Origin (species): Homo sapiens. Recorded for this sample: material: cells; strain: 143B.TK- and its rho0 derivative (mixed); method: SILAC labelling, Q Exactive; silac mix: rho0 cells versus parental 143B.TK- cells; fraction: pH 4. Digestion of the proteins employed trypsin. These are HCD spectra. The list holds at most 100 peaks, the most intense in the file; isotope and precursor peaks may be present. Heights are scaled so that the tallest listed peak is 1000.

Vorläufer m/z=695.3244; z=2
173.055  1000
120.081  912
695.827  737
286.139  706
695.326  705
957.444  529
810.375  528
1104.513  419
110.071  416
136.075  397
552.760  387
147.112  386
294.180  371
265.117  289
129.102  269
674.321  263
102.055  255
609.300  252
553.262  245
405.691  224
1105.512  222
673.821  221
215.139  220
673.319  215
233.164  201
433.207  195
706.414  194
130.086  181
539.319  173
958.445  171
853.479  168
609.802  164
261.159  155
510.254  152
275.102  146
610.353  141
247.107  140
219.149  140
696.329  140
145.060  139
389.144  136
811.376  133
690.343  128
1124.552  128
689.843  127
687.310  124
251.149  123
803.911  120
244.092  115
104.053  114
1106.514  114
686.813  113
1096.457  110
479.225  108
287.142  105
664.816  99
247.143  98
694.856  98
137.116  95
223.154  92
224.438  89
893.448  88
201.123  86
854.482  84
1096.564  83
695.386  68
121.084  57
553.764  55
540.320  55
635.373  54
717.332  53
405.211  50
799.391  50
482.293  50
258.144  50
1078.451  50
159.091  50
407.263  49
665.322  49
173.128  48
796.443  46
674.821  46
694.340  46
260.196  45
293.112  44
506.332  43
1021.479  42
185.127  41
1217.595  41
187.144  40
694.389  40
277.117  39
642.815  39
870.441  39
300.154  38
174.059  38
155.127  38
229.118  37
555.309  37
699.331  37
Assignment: [Carbamyl]-EIFFHYSEFK
Certainty: 0.99
Modified residues: carbamylation on the N-terminus
Monoisotopic mass: 1388.6401 Da
Mass error: -4.2 ppm
Intensity explained: 69%
Backbone bonds with an ion: 8 of 9
From protein: Cold shock domain-containing protein E1 (CSDE1, O75534)
Position in protein: 208-217
Explained peaks: 102.055 Imm-E, 110.071 Imm-H, 120.081 Imm-F, 121.084 Imm-F isotope, 129.102 y1-H2O, 130.086 y1-NH3, 136.075 Imm-Y, 145.060 a1, 147.112 y1, 173.055 b1, 174.059 b1 isotope, 233.164 int. IF-CO, 258.144 a2, 261.159 int. IF, 277.117 int. EF, 286.139 b2, 287.142 b2 isotope, 294.180 y2, 405.211 a3, 405.691 y6++, 433.207 b3, 479.225 y7++, 510.254 y4, 552.760 y8++, 553.262 y8++ isotope, 553.764 y8++ 2nd isotope, 609.300 y9++, 609.802 y9++ isotope, 673.319 y5, 686.813 p-NH3++, 687.310 p-NH3++ isotope, 695.326 p++, 695.827 p++ isotope, 696.329 p++ 2nd isotope, 717.332 b5, 810.375 y6, 811.376 y6 isotope, 957.444 y7, 958.445 y7 isotope, 1078.451 b8-H2O, 1104.513 y8, 1105.512 y8 isotope, 1106.514 y8 2nd isotope, 1217.595 y9